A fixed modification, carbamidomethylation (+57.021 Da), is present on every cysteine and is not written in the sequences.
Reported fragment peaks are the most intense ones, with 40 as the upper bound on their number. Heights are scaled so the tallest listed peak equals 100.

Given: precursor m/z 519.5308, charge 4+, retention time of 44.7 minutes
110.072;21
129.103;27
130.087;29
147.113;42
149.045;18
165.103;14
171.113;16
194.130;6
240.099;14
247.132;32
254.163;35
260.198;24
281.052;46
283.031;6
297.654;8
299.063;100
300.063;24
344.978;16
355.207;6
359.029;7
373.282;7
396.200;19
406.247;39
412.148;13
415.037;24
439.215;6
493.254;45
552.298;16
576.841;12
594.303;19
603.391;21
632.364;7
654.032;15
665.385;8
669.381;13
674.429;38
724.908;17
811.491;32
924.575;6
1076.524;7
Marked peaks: 147.113 -> y1+; 406.247 -> y7++; 674.429 -> y6+; 811.491 -> y7+; 130.087 -> y1-NH3+; 129.103 -> y1-H2O+; 260.198 -> y2+; 110.072 -> Imm-H; 603.391 -> y5+; 724.908 -> y13-NH3++; 669.381 -> y12++; 576.841 -> y10++; 632.364 -> y11-NH3++; 373.282 -> y3+; 924.575 -> y8+; 439.215 -> internal-HAMV
Best candidate: (+42.01)-PRPGCQGQDLLHAMVLLK, confident
Elemental formula: C90H151N27O25S2; Monoisotopic mass: 2074.0816 Da; Mass error: +6.0 ppm; Bonds covered: 9 of 17; Taxon: Homo sapiens; Measured neutral mass: 2074.094 Da; Residues whose order the peaks leave open: P1-Q6, G7-Q8, D9-L10, M14-V15

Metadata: The sample comes from Homo sapiens. Method used for fragmentation: HCD.